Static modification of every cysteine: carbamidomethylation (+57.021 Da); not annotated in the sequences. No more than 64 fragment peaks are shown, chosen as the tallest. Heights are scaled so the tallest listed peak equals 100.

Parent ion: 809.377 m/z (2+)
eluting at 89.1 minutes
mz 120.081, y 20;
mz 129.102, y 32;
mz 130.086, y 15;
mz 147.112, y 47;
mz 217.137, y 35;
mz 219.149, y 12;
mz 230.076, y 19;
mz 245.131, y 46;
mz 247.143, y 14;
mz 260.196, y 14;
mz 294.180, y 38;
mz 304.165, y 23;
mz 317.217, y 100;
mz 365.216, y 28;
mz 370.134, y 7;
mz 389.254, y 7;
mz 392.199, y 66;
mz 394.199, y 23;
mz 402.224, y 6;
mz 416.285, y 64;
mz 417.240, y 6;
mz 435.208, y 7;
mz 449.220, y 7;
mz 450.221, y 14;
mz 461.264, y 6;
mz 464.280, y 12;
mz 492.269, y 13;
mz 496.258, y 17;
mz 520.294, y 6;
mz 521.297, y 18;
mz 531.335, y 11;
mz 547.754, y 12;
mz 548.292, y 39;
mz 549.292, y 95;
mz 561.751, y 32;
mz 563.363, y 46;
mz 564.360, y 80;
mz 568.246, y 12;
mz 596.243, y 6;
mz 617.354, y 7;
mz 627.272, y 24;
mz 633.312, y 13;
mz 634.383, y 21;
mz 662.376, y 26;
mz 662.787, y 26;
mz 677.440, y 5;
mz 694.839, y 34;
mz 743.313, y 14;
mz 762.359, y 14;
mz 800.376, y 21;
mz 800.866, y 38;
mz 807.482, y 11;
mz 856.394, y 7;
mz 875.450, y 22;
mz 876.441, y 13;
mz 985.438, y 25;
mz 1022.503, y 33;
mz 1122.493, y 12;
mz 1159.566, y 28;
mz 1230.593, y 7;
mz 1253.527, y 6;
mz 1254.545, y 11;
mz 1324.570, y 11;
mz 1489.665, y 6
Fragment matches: y(1)+ +K (147.112); y(2)+ +F (294.180); y(3)+ +A (365.216); y(4)+ +M (496.258); y(5)+ +H (633.312); y(6)+ +E (762.359); y(7)+ +L (875.450); y(8)+ +F (1022.503); y(9)+ +H (1159.566); y(10)+ +A (1230.593); y(12)++ +GT (694.839); b(2)+ +NN[Deamidated] (230.076); b(6)+ (596.243); b(7)+ +F (743.313); b(8)+ +L (856.394); b(9)+ +E (985.438); b(10)+ +H (1122.493); b(10)++ (561.751); b(11)+ +M (1253.527); b(11)++ (627.272); b(12)+ +A (1324.570); b(12)++ (662.787); y(1)-H2O+ (129.102); y(1)-NH3+ (130.086); b(4)-H2O+ (370.134); a(6)+ (568.246); precursor-H2O++ (800.376); precursor-NH3++ (800.866); immonium F (120.081)
Possible identities:
- NN[Deamidated]GTAHFLEHMAFK [0.85]
- N[Deamidated]NGTAHFLEHMAFK [0.15]
Modifications: deamidation on N2
Elemental formula: C72H104N20O21S
Calculated mass: 1616.7406 Da
Matched intensity: 41%
Measured neutral mass: 1616.739 Da

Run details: Sampled organism(s): Homo sapiens. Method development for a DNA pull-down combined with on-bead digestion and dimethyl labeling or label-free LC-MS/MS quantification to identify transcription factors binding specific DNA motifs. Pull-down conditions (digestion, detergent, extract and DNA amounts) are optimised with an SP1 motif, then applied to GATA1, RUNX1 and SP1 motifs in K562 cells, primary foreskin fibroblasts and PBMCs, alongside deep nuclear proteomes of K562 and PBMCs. Sample details: strain: K562; treatment: none (nuclear proteome); extract: nuclear extract, FASP digest; method: label-free, SAX fractionation; fraction: SAX pH 5. Digestion enzyme: trypsin. Fragmentation mode: HCD.